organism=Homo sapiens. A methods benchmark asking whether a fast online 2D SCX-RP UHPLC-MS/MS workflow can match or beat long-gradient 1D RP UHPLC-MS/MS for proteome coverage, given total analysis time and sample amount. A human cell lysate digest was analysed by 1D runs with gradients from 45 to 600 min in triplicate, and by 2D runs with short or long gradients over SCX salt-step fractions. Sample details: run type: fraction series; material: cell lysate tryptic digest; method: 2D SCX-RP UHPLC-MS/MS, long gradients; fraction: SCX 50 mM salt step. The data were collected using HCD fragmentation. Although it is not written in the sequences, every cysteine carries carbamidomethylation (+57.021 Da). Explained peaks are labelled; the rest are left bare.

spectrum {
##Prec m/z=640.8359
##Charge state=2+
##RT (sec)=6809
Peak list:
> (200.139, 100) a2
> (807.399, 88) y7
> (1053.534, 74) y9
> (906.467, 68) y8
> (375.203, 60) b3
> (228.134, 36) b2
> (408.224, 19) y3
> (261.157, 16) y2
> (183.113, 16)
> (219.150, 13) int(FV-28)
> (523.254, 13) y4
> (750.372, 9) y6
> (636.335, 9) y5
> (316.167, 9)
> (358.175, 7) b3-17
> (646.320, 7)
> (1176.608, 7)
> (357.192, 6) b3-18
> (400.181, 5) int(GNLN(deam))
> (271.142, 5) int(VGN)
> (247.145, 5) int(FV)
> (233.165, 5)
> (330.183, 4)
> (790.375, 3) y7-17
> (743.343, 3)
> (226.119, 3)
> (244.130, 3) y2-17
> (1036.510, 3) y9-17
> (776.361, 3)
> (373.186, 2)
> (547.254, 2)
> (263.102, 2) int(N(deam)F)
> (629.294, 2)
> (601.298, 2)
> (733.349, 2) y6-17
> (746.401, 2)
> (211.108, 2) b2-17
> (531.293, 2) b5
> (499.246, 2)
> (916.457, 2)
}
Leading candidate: NLFVGNLN(deam)FNK (0.98)
Mods: deamidation on N8
Error: +0.9 ppm
Organism: Homo sapiens
Order not shown by the fragments: N1-L2, N10-K11